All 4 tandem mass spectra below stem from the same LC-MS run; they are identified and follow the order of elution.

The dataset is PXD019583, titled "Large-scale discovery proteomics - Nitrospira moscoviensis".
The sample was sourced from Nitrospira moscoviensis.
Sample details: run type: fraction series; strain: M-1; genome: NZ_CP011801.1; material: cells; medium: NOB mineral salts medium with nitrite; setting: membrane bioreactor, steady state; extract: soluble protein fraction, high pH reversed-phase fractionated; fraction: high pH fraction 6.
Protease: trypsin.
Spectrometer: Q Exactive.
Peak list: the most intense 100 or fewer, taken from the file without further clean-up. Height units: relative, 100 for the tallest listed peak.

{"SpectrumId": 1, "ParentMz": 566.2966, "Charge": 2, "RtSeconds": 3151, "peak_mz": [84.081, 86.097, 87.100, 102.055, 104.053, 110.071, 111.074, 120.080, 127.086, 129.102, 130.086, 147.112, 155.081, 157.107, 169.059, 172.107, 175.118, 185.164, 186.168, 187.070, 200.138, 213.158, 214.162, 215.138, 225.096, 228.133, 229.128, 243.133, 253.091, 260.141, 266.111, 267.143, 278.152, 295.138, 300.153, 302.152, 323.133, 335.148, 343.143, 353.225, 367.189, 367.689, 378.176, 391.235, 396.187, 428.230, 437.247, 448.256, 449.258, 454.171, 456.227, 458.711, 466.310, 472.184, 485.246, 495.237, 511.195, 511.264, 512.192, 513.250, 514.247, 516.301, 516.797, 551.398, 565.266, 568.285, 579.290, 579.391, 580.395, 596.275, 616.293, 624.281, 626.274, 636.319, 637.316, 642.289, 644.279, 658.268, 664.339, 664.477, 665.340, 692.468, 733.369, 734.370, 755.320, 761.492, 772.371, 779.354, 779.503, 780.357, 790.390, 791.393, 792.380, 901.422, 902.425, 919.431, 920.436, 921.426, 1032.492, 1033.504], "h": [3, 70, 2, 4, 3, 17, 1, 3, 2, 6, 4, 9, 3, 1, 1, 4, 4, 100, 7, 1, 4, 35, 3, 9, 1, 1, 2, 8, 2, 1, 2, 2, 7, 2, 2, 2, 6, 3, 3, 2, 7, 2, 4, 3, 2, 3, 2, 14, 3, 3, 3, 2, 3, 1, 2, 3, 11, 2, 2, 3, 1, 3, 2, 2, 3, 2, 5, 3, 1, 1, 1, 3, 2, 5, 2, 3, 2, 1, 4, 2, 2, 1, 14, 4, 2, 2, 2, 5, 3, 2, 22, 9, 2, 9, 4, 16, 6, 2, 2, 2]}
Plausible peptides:
1) VLEGPGMGLMK - 0.99
Bonds covered: 9 of 10
Protein's organism: Nitrospira moscoviensis
Residues the ladder does not order: V1-L2
Matched peaks: [(147.112, "y1"), (278.152, "y2"), (391.235, "y3"), (448.256, "y4"), (579.290, "y5"), (636.319, "y6"), (733.369, "y7"), (367.189, "y7(2+)"), (790.390, "y8"), (919.431, "y9"), (213.158, "b2"), (129.102, "y1-H2O"), (130.086, "y1-NH3"), (260.141, "y2-H2O"), (901.422, "y9-H2O"), (185.164, "a2"), (127.086, "internal GP-CO"), (155.081, "internal GP"), (169.059, "internal EG-H2O"), (187.070, "internal EG"), (215.138, "internal LE-CO"), (243.133, "internal LE"), (300.153, "internal LEG"), (302.152, "internal MGL"), (343.143, "internal GPGM"), (456.227, "internal PGMGL"), (84.081, "immonium K-NH3"), (86.097, "immonium L/I"), (102.055, "immonium E"), (104.053, "immonium M"), (87.100, "immonium L/I iso1"), (186.168, "a2 iso1"), (214.162, "b2 iso1"), (367.689, "y7(2+) iso1"), (449.258, "y4 iso1"), (734.370, "y7 iso1"), (791.393, "y8 iso1"), (902.425, "y9-H2O iso1"), (920.436, "y9 iso1")]
Probable co-eluting peptide: RPVLILSHDVFNER/3 at m/z 565.65, with y1 175.118, b3 353.225, b4 466.310, y4 565.266, b5 579.391, y5 664.339

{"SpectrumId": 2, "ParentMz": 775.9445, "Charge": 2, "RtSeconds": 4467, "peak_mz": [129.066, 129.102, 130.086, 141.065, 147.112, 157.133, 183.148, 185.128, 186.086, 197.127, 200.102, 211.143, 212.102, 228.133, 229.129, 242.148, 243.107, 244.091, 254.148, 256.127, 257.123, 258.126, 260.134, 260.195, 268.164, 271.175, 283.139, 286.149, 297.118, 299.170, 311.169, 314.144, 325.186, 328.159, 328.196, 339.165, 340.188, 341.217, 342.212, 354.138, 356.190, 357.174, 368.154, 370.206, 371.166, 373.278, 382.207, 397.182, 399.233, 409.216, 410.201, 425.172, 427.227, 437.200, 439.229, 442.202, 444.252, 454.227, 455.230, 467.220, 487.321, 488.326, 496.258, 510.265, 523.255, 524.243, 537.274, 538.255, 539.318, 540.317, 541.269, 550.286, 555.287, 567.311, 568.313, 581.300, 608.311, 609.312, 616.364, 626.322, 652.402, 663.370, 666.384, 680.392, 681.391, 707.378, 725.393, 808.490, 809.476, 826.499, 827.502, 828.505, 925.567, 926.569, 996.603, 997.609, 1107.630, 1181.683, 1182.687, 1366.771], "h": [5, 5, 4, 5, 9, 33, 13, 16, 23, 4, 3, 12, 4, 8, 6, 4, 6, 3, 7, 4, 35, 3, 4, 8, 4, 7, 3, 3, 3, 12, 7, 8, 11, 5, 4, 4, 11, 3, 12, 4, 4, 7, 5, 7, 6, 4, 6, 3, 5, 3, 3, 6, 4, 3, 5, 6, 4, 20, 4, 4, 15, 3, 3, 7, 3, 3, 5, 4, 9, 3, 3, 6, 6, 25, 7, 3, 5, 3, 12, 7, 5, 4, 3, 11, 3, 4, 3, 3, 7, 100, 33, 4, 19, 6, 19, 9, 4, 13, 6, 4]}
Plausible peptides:
1) ALGGAGQAVPIENLLK - 0.99
Bonds covered: 13 of 15
Protein's organism: Nitrospira moscoviensis
Residues the ladder does not order: A1-L2, P10-I11
Matched peaks: [(147.112, "y1"), (260.195, "y2"), (373.278, "y3"), (487.321, "y4"), (616.364, "y5"), (826.499, "y7"), (925.567, "y8"), (996.603, "y9"), (1181.683, "y11"), (1366.771, "y14"), (185.128, "b2"), (242.148, "b3"), (299.170, "b4"), (370.206, "b5"), (427.227, "b6"), (555.287, "b7"), (626.322, "b8"), (725.393, "b9"), (129.102, "y1-H2O"), (130.086, "y1-NH3"), (808.490, "y7-H2O"), (809.476, "y7-NH3"), (1107.630, "y10-NH3"), (409.216, "b6-H2O"), (537.274, "b7-H2O"), (538.255, "b7-NH3"), (608.311, "b8-H2O"), (707.378, "b9-H2O"), (157.133, "a2"), (271.175, "a4"), (342.212, "a5"), (399.233, "a6"), (129.066, "internal GA"), (183.148, "internal PI-CO"), (186.086, "internal GQ"), (197.127, "internal VP"), (200.102, "internal QA"), (211.143, "internal PI"), (228.133, "internal NL"), (243.107, "internal GGAG"), (244.091, "internal EN"), (257.123, "internal AGQ"), (268.164, "internal AVP"), (314.144, "internal GAGQ"), (328.159, "internal AGQA"), (339.165, "internal IEN-H2O"), (341.217, "internal NLL"), (356.190, "internal GQAV"), (357.174, "internal IEN"), (454.227, "internal PIEN"), (567.311, "internal PIENL"), (680.392, "internal PIENLL"), (258.126, "internal AGQ iso1"), (455.230, "internal PIEN iso1"), (488.326, "y4 iso1"), (568.313, "internal PIENL iso1"), (609.312, "b8-H2O iso1"), (681.391, "internal PIENLL iso1"), (827.502, "y7 iso1"), (828.505, "y7 iso2"), (926.569, "y8 iso1"), (997.609, "y9 iso1"), (1182.687, "y11 iso1")]

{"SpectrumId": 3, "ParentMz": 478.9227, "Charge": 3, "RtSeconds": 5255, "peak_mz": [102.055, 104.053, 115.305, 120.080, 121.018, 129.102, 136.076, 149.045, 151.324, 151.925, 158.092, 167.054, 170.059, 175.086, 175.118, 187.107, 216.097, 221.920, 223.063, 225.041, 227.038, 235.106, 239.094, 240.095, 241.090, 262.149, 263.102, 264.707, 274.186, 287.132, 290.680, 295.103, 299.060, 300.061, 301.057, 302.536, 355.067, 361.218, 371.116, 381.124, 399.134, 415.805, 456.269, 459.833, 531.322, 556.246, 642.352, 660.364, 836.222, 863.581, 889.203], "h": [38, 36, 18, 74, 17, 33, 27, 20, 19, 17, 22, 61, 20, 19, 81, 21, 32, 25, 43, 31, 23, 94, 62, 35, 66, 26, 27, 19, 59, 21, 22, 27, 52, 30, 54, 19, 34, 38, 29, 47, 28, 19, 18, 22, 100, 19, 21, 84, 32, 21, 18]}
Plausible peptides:
1) DFASGALIEGIVSR - 0.90
Bonds covered: 6 of 13
Protein's organism: Nitrospira moscoviensis
Residues the ladder does not order: D1-F2, A3-I8, G10-I11
Matched peaks: [(175.118, "y1"), (262.149, "y2"), (361.218, "y3"), (531.322, "y5"), (660.364, "y6"), (263.102, "b2"), (158.092, "y1-NH3"), (642.352, "y6-H2O"), (235.106, "a2"), (216.097, "internal ASG"), (287.132, "internal ASGA"), (102.055, "immonium E"), (120.080, "immonium F")]

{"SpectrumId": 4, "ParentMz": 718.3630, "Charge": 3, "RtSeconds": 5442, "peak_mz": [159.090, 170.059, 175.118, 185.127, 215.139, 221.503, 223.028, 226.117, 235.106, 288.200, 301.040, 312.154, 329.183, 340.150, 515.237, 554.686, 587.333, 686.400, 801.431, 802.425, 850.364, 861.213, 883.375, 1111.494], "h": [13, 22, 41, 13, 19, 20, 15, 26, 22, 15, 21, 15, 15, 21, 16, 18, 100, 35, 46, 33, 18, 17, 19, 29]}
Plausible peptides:
1) (pyro)-QDIQMHFVELKDVPAIMR - 0.90
Bonds covered: 7 of 17
Protein's organism: Nitrospira moscoviensis
Residues the ladder does not order: Q1-I3, Q4-F7, V8-E9, L10-K11, P14-M17
Matched peaks: [(175.118, "y1"), (587.333, "y5"), (686.400, "y6"), (801.431, "y7"), (340.150, "b3"), (883.375, "b7"), (1111.494, "b9"), (312.154, "a3"), (185.127, "internal AI")]